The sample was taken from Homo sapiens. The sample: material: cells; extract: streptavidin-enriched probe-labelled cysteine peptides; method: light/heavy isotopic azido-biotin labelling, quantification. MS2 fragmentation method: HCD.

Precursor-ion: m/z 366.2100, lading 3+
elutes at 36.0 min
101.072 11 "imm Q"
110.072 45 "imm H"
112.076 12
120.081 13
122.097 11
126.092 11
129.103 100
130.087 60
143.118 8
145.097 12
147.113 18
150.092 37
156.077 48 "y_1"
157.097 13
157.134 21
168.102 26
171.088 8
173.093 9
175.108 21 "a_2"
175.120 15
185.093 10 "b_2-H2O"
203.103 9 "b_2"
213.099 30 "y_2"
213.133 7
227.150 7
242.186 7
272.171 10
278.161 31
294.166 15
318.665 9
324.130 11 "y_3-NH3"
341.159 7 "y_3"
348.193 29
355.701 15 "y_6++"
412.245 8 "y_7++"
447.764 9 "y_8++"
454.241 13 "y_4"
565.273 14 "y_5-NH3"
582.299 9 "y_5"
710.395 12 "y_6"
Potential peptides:
- TTALKQLQGH (99%)
Modifications: none
Chemical formula: C47H81N15O15
Error: +4.1 ppm
Share of listed intensity explained: 36%
From protein: Enolase-phosphatase E1 (ENOPH1, Q9UHY7)
Position in protein: 107-116
Protein's organism: Homo sapiens
Measured neutral mass: 1095.608 Da
Residues whose order the peaks leave open: none